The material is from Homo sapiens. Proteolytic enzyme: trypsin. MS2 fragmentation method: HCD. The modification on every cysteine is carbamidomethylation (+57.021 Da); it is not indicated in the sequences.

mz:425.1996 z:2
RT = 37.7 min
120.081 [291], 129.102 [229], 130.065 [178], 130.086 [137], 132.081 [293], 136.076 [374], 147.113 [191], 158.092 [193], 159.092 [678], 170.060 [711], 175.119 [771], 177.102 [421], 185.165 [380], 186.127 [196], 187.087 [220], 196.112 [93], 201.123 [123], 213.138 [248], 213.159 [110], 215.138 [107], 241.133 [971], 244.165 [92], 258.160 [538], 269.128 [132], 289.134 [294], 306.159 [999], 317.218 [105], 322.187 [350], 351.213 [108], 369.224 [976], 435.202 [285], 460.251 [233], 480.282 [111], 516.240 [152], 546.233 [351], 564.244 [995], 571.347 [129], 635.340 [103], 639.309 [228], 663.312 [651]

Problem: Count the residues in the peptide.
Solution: 6 residues long.

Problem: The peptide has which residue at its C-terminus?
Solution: Arginine (R)

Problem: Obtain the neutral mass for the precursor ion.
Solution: 848.385 Da, the result of (m/z minus 1.00728) times 2.

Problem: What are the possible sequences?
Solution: {"WVEEMR": "high"}

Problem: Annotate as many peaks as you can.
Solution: 158.09: y1-NH3 | 159.09: W immonium | 175.12: y1 | 258.16: a2 | 289.13: y2-NH3 | 306.16: y2 | 435.20: y3 | 546.23: y4-H2O | 564.24: y4 | 663.31: y5

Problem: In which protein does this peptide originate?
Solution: Guanine nucleotide-binding protein-like 3-like protein (GNL3L, Q9NVN8), residues 63 to 68.